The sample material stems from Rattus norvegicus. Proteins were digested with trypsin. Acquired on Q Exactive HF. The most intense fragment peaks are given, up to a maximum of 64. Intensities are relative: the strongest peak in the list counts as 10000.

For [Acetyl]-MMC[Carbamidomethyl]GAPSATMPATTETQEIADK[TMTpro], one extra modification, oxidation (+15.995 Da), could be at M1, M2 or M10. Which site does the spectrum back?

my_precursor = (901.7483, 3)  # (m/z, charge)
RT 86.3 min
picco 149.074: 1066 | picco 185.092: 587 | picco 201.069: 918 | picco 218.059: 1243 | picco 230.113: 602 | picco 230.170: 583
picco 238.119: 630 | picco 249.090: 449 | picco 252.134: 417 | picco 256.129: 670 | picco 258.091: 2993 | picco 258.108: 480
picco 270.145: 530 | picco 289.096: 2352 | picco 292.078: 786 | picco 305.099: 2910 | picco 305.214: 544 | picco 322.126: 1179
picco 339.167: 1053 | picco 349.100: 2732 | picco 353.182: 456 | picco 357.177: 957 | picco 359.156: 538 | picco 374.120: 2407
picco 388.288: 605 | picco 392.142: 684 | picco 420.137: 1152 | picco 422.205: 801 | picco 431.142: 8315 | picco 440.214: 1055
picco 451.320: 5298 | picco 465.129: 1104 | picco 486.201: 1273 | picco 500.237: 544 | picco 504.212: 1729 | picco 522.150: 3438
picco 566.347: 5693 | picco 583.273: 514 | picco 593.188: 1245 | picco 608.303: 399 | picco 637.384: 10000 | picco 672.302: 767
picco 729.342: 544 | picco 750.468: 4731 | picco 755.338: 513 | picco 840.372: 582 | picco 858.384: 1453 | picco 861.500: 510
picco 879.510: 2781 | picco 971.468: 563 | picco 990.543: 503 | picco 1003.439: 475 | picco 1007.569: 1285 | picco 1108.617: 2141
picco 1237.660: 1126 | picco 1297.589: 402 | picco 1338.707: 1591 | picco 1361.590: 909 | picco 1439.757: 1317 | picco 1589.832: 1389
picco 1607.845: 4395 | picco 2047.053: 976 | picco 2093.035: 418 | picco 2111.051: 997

The signal assigned to b2 at 305.099, b4 at 522.150 and b5 at 593.188 is compatible with M10 and not with M2. The site that agrees with b2 at 305.099, b4 at 522.150 and b5 at 593.188 is M10 and not M1. The site turns out to be M10: [Acetyl]-MMC[Carbamidomethyl]GAPSATM[Oxidation]PATTETQEIADK[TMTpro].

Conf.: near certain, 99%
Fragment matches:
| m/z | ion |
|---|---|
| 185.092 | int. PS |
| 218.059 | int. C[Carbamidomethyl]G |
| 230.113 | int. TQ |
| 238.119 | int. APS-H2O |
| 249.090 | int. TM[Oxidation] |
| 252.134 | int. PAT-H2O |
| 256.129 | int. APS |
| 258.108 | int. QE |
| 270.145 | int. PAT |
| 289.096 | int. C[Carbamidomethyl]GA |
| 292.078 | int. MC[Carbamidomethyl] |
| 305.099 | b2 |
| 305.214 | tag ion |
| 349.100 | int. MC[Carbamidomethyl]G |
| 357.177 | int. PSAT |
| 359.156 | int. ETQ |
| 420.137 | int. MC[Carbamidomethyl]GA |
| 451.320 | y1 |
| 465.129 | b3 |
| 500.237 | int. PATTE |
| 504.212 | int. PSATM[Oxidation] |
| 522.150 | b4 |
| 566.347 | y2 |
| 593.188 | b5 |
| 637.384 | y3 |
| 750.468 | y4 |
| 861.500 | y5-H2O |
| 879.510 | y5 |
| 990.543 | y6-NH3 |
| 1007.569 | y6 |
| 1108.617 | y7 |
| 1237.660 | y8 |
| 1338.707 | y9 |
| 1439.757 | y10 |
| 1589.832 | y12-H2O |
| 1607.845 | y12 |
| 2047.053 | y17-CH4SO |
| 2093.035 | y17-H2O |
| 2111.051 | y17 |